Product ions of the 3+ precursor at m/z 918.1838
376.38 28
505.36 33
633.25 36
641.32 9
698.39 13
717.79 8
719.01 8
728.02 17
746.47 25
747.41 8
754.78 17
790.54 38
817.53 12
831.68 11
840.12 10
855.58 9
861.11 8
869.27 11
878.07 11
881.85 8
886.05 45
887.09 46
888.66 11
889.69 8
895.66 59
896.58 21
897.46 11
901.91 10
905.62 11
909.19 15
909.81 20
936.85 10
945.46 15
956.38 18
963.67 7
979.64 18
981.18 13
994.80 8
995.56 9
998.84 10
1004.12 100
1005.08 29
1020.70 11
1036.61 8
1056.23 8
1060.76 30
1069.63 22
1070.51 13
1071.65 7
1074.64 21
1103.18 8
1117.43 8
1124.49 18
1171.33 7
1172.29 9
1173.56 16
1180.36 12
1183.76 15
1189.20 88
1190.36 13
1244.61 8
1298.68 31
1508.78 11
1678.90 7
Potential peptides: {"[TMT6plex]-AAQASLNALNDPIAVEQALQEK[TMT6plex]": "99%"}
Modifications: a TMT 6/10/11-plex tag on the N-terminus and a TMT 6/10/11-plex tag on K22 | Calculated mass: 2751.5173 Da | Mass error: +4.5 ppm | Bonds covered: 14 of 21 | Observed mass: 2751.530 Da
Fragment ions: y1+ 376.38, y2+ 505.36, y3+ 633.25, b5-NH3+ or b11-H2O++ 641.32, b12++ 698.39, y11++ 728.02, y4+ 746.47, y4+ M+1 747.41, b13++ 754.78, b14++ 790.54, y5+ 817.53, b15++ 840.12, b16-H2O++ 895.66, y6+ 945.46, b8+ 956.38, b18++ 1004.12, b19++ 1060.76, b9+ 1069.63, b9+ M+1 1070.51, y7+ 1074.64, b20++ 1124.49, y8+ 1173.56, b21-H2O++ 1180.36, b10+ 1183.76, b21++ 1189.20, y9+ 1244.61, b11+ 1298.68, b13+ 1508.78, b15+ 1678.90

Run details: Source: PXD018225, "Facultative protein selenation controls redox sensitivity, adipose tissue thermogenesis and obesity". The sample material stems from Mus musculus. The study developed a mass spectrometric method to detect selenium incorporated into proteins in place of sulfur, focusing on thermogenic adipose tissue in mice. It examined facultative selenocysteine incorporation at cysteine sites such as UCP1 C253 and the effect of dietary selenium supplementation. Digestion: trypsin. Fragmentation: CID; instrument: LTQ Orbitrap Velos. Fragment masses are of low resolution, good to about 0.5 m/z.